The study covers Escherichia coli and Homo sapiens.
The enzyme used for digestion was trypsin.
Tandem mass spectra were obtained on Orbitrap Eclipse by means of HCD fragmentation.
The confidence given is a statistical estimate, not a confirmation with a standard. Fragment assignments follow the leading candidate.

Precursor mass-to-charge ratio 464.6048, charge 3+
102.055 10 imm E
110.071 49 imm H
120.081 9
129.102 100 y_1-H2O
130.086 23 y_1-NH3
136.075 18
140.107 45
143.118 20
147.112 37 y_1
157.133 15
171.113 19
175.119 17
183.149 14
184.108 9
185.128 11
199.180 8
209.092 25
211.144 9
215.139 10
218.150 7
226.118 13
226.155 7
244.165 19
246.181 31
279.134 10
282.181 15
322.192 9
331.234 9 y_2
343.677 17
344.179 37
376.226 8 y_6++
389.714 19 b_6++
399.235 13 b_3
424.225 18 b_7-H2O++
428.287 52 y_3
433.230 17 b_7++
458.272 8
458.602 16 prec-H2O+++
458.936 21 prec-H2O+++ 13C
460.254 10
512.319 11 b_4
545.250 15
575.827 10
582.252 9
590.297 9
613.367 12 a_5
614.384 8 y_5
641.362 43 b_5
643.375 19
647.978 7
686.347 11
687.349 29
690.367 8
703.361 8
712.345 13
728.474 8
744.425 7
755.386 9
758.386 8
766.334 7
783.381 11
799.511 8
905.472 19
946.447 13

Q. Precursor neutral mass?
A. 1390.793 Da, found by subtracting 1.00728 from the m/z and multiplying the difference by 3.

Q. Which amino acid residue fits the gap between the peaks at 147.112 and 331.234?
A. Taking the difference yields 184.122, in agreement with lysine (K) with propionylation, residue mass 184.121.

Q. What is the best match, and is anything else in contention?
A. RLEIEHSVPK[Propionyl]K - high

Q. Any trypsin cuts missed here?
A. 1 left uncut: after R1.

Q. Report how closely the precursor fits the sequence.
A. theoretical_mz=464.6050; error=-0.5 ppm.

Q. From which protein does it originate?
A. Insulin-like growth factor 2 mRNA-binding protein 1 (IGF2BP1, Q9NZI8, Homo sapiens), residues 67 to 77.

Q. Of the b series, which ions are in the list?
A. b3, b4, b5, b6 and b7.